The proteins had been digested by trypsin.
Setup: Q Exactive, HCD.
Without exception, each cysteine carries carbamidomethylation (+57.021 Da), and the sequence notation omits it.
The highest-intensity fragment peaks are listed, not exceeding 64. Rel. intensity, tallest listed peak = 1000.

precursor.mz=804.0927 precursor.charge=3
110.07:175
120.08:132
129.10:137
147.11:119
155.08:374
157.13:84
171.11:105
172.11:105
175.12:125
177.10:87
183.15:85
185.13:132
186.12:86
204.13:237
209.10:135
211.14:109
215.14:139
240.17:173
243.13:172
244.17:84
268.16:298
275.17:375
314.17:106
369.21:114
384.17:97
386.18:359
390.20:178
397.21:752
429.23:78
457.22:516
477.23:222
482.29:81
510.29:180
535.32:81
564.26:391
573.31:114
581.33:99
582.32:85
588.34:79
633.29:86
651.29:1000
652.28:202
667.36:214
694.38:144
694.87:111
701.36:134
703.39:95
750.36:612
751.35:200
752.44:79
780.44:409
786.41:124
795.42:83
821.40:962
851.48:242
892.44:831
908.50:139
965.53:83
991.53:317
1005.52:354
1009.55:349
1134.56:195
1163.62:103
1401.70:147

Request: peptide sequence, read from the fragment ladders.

The neutral mass calculated from the precursor m/z 804.0927 and charge 3+ is 2409.256 Da.

Series: y; read from: C-terminus; start: water plus a proton (19.018):
y1 147.11: +128.09 = K
y2 204.13: +57.02 = G
y3 275.17: +71.04 = A
y4 390.20: +115.03 = D
y5 477.23: +87.03 = S
y6 564.26: +87.03 = S
y7 651.29: +87.03 = S
y8 750.36: +99.07 = V
y9 821.40: +71.04 = A
y10 892.44: +71.04 = A
y11 1005.52: +113.08 = L/I
y12 1134.56: +129.04 = E
y? 1401.70: +267.14 = an unread stretch
Intact peptide (MH+) less the final y ion: 1008.56 = an unread stretch

Stepping through the b ions from the N-terminus, beginning from a proton (1.007):
b? 386.18: +385.17 = an unread stretch
b? 457.22: +71.04 = A
b? 667.36: +210.14 = a gap (could be L/I + P, in either order)
b? 780.44: +113.08 = L/I
b? 851.48: +71.04 = A
b? 908.50: +57.02 = G
b? 1009.55: +101.05 = T
b? 1163.62: +154.07 = a gap (could be G + P, in either order)

b 1163.62 plus y 1134.56 differs from the neutral mass plus two protons by 113.09 = L/I

What the steps support is [385.17 Da]A[210.14 Da]LAGT[154.07 Da]LELAAVSSSDAGK; they leave the rest open. Read L as L or I.

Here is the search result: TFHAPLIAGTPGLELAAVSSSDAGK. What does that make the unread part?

TFH accounts for the 385.17 gap (calc. 385.175).
PL accounts for the 210.14 gap (calc. 210.137).
PG accounts for the 154.07 gap (calc. 154.074).
Total: 2409.254 Da calculated, 2409.256 Da from the precursor.

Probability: 99%
Peak identities: {"110.07": "H immonium", "120.08": "F immonium", "129.10": "y1-H2O+", "147.11": "y1+", "155.08": "internal PG", "157.13": "internal IA-CO", "171.11": "internal GL", "183.15": "internal PL-CO", "185.13": "internal IA", "186.12": "y2-H2O+", "204.13": "y2+", "209.10": "internal HA", "211.14": "internal PL", "215.14": "internal LE-CO", "243.13": "internal LE", "268.16": "internal PGL", "275.17": "y3+", "314.17": "internal ELA", "369.21": "internal TPGL", "386.18": "b3+", "390.20": "y4+", "397.21": "internal PGLE", "429.23": "a4+", "457.22": "b4+", "477.23": "y5+", "510.29": "internal PGLEL", "564.26": "y6+", "573.31": "b12-H2O++", "581.33": "internal PGLELA", "582.32": "b12++", "633.29": "y7-H2O+", "651.29": "y7+", "667.36": "b6+", "694.38": "b14-H2O++", "701.36": "y15++", "750.36": "y8+", "780.44": "b7+", "821.40": "y9+", "851.48": "b8+", "892.44": "y10+", "908.50": "b9+", "991.53": "b10-H2O+", "1005.52": "y11+", "1009.55": "b10+", "1134.56": "y12+", "1163.62": "b12+", "1401.70": "y15+"}